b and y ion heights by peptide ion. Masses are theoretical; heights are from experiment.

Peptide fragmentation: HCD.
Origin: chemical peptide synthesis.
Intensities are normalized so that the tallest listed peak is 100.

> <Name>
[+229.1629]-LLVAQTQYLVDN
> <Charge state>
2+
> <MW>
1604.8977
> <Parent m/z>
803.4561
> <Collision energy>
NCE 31
 Peak m/z Rel. Int.       ion
  133.061       9.4        y1
  248.088       9.4        y2
  343.254       9.4        b1
  347.156      12.5        y3
  456.338      15.6        b2
  555.407      59.3        b3
  626.444      39.1        b4
  754.502     100.0        b5
  855.550      35.9        b6
  983.609      98.4        b7
 1146.672      54.7        b8
 1259.756      14.1        b9

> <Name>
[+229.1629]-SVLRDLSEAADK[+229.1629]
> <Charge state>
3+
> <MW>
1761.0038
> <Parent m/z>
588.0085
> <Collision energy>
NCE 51
 Peak m/z Rel. Int.       ion
  317.202      65.0        b1
  343.232       9.0      b4²⁺
  376.276     100.0        y1
  400.745      28.0      b5²⁺
  416.271      99.0        b2
  457.287       2.0      b6²⁺
  491.303      26.0        y2
  500.803       3.0      b7²⁺
  529.355      48.0        b3
  562.340      23.0        y3
  565.324      12.0      b8²⁺
  600.843       3.0      b9²⁺
  633.377      16.0        y4
  636.361       2.0     b10²⁺
  685.456       5.0        b4
  693.875       3.0     b11²⁺
  762.419       3.0        y5
  800.483       5.0        b5
  849.452       5.0        y6
 1129.641       3.0        b8

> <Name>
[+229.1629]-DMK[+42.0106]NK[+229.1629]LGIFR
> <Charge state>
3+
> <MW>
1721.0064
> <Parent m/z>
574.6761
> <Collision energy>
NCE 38
 Peak m/z Rel. Int.       ion
  175.119      71.0        y1
  322.187      11.0        y2
  323.675       3.0      b3²⁺
  345.197      41.0        b1
  380.697       3.0      b4²⁺
  476.238       8.0        b2
  481.821       5.0      y6²⁺
  492.293      16.0        y4
  538.843      10.0      y7²⁺
  559.326      52.0      b5²⁺
  605.377      10.0        y5
  615.868      28.0      b6²⁺
  623.895      13.0      y8²⁺
  644.378     100.0      b7²⁺
  646.343       9.0        b3
  689.416      56.0      y9²⁺
  700.920      50.0      b8²⁺
  774.455      41.0      b9²⁺

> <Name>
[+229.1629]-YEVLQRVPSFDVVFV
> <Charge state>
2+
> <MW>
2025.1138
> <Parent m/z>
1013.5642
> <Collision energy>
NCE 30
 Peak m/z Rel. Int.       ion
  265.155      12.0        y2
  364.223       2.0        y3
  393.234       6.0        b1
  522.276       8.0        b2
  559.332       2.0      b7²⁺
  607.858       2.0      b8²⁺
  621.345       5.0        b3
  651.374       3.0      b9²⁺
  724.909       3.0     b10²⁺
  734.429       5.0        b4
  782.422     100.0     b11²⁺
  831.956      60.0     b12²⁺
  862.487       2.0        b5
  881.490      91.0     b13²⁺
  909.472       4.0        y8
  955.025      43.0     b14²⁺
 1018.588       3.0        b6
 1117.657       7.0        b7
 1164.641       2.0       y10
 1292.700       2.0       y11
 1405.784       4.0       y12
 1504.852       3.0       y13
 1563.837       6.0       b11
 1633.895       3.0       y14
 1662.905       2.0       b12
 1761.974       3.0       b13

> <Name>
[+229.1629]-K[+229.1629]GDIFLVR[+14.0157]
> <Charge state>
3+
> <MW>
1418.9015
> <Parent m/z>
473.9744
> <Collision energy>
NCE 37
 Peak m/z Rel. Int.       ion
  189.135      75.0        y1
  288.203       6.0        y2
  294.218       3.0      b1²⁺
  380.242     100.0      b3²⁺
  401.287       4.0        y3
  436.784      22.0      b4²⁺
  510.318      76.0      b5²⁺
  548.355      10.0        y4
  566.860      46.0      b6²⁺
  616.394      12.0      b7²⁺
  661.440      34.0        y5
  759.477       3.0        b3
  776.466       4.0        y6
  833.488       9.0        y7

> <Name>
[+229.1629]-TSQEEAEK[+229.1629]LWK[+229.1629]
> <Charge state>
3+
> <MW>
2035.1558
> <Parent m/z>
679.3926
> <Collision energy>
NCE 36
 Peak m/z Rel. Int.       ion
  331.218      58.5        b1
  376.276      92.4        y1
  418.250      17.0        b2
  516.852      64.2      y4²⁺
  546.308      26.4        b3
  562.355      94.3        y2
  581.373      22.6      y5²⁺
  616.892      56.6      y6²⁺
  675.351      20.8        b4
  681.369     100.0      b8²⁺
  737.911      62.3      b9²⁺
  745.935      34.0      y8²⁺
  804.394      49.0        b5
  809.964      20.8      y9²⁺
  830.951      28.3     b10²⁺
  853.480      64.2     y10²⁺
  875.431      20.8        b6
 1004.473      41.5        b7
 1032.697      13.2        y4
 1232.777       9.4        y6

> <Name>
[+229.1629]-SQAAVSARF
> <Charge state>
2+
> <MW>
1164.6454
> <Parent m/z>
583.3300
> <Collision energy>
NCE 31
 Peak m/z Rel. Int.       ion
  166.086       9.0        y1
  317.202      27.0        b1
  393.224       6.0        y3
  445.261      21.0        b2
  480.257       9.0        y4
  500.790      99.0      b8²⁺
  516.298      35.0        b3
  579.325      11.0        y5
  587.335     100.0        b4
  650.362      22.0        y6
  686.403      82.0        b5
  721.399      23.0        y7
  773.435      39.0        b6
  844.473      26.0        b7
  849.458      31.0        y8

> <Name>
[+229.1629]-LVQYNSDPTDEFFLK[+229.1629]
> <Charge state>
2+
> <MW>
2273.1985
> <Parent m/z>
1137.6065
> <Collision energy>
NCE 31
 Peak m/z Rel. Int.       ion
  343.254      52.0        b1
  376.276      65.0        y1
  442.323      52.0        b2
  489.360      18.0        y2
  570.381      46.0        b3
  636.428      24.0        y3
  733.445      19.0        b4
  783.497      18.0        y4
  847.488      19.0        b5
  912.539      29.0        y5
  934.520      10.0        b6
 1027.566       6.0        y6
 1049.547     100.0        b7
 1225.667      71.0        y8
 1340.694       4.0        y9
 1362.674       7.0       b10
 1427.726       4.0       y10
 1541.769       5.0       y11

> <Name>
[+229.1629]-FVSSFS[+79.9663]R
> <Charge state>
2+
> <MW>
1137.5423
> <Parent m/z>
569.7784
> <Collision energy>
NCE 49
 Peak m/z Rel. Int.       ion
  175.119      51.0        y1
  377.239     100.0        b1
  476.307      43.0        b2
  563.339      38.0        b3
  650.371      15.0        b4